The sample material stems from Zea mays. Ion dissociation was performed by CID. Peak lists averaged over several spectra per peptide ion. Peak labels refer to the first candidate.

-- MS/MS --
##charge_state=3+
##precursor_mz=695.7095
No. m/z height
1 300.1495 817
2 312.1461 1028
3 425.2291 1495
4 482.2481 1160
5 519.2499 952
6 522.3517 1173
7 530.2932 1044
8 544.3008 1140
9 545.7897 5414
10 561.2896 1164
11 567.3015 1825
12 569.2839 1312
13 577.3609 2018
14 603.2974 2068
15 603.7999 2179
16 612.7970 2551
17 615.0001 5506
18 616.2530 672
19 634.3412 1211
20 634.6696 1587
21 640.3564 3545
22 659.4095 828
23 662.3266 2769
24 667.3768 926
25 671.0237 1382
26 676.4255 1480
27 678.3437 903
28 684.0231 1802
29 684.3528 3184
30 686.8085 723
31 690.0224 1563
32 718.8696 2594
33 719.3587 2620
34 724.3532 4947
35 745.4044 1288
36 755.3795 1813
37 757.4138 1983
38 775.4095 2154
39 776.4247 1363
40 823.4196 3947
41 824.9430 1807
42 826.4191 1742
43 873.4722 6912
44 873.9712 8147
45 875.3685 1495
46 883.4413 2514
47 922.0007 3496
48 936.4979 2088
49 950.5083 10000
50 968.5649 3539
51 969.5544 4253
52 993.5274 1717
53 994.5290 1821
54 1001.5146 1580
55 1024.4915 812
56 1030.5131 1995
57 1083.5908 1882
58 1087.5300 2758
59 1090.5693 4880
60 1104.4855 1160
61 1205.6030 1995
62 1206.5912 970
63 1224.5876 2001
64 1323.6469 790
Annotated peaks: {"y4": 569.2839, "y6": 755.3795, "y7": 826.4191, "y8": 883.4413, "y9": 1030.5131, "y10": 1087.5300, "y11": 1224.5876, "y11++": 612.7970, "y12": 1323.6469, "y12++": 662.3266, "y13++": 718.8696, "y14++": 775.4095, "y15++": 824.9430, "y16++": 873.4722, "y17++": 922.0007, "y17+++": 615.0001, "y18++": 950.5083, "y11-H2O": 1206.5912, "y11-H2O++": 603.7999, "b6-NH3": 519.2499, "b8-NH3": 745.4044, "parent-NH3+++": 690.0224, "internal-PVLLV": 522.3517, "internal-PVLLVH": 659.4095, "y16++ iso1": 873.9712}
Peptide: GQGPPVLLVHGFGASVAHWR
Certainty: almost certain
PTMs: none; Order not shown by the fragments: G1-Q2, S15-V16, A17-R20